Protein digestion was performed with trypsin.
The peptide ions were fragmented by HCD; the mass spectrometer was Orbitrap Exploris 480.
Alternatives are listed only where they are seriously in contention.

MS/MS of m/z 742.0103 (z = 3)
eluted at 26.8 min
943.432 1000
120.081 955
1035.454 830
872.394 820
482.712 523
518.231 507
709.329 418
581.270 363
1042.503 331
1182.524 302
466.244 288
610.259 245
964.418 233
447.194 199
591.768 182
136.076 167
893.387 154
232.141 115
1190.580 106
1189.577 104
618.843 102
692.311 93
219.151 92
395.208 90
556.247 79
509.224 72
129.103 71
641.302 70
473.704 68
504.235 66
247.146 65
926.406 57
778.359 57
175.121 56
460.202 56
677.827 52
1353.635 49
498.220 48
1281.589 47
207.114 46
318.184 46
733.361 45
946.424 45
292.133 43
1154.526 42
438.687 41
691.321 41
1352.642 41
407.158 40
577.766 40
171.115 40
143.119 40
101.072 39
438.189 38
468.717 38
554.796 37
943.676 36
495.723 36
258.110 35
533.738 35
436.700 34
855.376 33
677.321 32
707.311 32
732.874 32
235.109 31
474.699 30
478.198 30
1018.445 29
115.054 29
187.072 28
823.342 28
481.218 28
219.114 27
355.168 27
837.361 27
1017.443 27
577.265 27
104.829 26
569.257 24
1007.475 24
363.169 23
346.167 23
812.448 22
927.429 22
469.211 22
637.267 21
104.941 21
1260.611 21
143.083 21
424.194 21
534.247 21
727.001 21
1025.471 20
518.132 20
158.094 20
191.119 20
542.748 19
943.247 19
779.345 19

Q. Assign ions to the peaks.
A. y1 +R at 175.12; y2 +G at 232.14; y3 +Y at 395.21; y4 +A at 466.24; y5 +D at 581.27; y6 +Q at 709.33; y6 2+ at 355.17; y7 +Y at 872.39; y7 2+ at 436.70; y8 +A at 943.43; y9 +V at 1042.50; y10 +F at 1189.58; y11 +A at 1260.61; b5 at 481.22; b6 +E at 610.26; b7 +P at 707.31; b8 +A at 778.36; b9 +D at 893.39; b9 2+ at 447.19; b10 +A at 964.42; b10 2+ at 482.71; b11 +A at 1035.45; b11 2+ at 518.23; b12 +F at 1182.52; b12 2+ at 591.77; b13 +V at 1281.59; b13 2+ at 641.30; b14 +A at 1352.64; b20 2+ at 1025.47; y1-NH3 at 158.09; y6-H2O at 691.32; y6-NH3 at 692.31; y6-H2O 2+ at 346.17; y7-NH3 at 855.38; y8-NH3 at 926.41; b9-H2O 2+ at 438.19; b9-NH3 2+ at 438.69; b10-H2O 2+ at 473.70; b11-H2O at 1017.44; b11-H2O 2+ at 509.22; a2 at 101.07; a12 at 1154.53; int AA at 143.08; int VA-CO at 143.12; int VA at 171.12; int AD at 187.07; int AF-CO at 191.12; int AY-CO at 207.11; int AF at 219.11; int FV-CO at 219.15; int AY at 235.11; int FV at 247.15; int ADA at 258.11; int YQ at 292.13; int AFV at 318.18; int AYQ at 363.17; int YQD at 407.16; int AYQD at 478.20; Imm-F at 120.08; Imm-Y at 136.08; b11-H2O 13C at 1018.45; y10 13C at 1190.58; b14 13C at 1353.64

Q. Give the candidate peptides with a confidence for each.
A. AGQSHEPADAAFVAYQDAYGR 99%

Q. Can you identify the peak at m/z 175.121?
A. Ion: y1. m/z: 175.121. Corresponds to the last residue (R), charge 1+.